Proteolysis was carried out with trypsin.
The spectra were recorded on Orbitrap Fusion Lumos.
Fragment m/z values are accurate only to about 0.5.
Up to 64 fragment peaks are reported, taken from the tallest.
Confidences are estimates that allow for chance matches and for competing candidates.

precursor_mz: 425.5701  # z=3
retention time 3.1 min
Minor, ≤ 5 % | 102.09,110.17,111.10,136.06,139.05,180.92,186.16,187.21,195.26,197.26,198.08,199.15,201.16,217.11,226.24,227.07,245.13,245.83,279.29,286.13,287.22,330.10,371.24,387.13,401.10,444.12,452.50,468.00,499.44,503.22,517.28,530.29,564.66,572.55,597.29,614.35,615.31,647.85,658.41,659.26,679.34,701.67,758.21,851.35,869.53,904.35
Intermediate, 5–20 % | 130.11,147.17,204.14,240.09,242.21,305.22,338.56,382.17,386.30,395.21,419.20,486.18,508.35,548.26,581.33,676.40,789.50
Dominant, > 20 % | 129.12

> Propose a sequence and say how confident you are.
LKEDLKENTGK (very high)

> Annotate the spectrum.
y1-H2O (129.12); y1 (147.17); y2 (204.14); b2 (242.21); y3 (305.22); b3 (371.24); y7 2+ (395.21); y4 (419.20); b4 (486.18); y9 2+ (517.28); y5-H2O (530.29); y5 (548.26); y10 2+ or b5-H2O (581.33); y6 (676.40); y7 (789.50)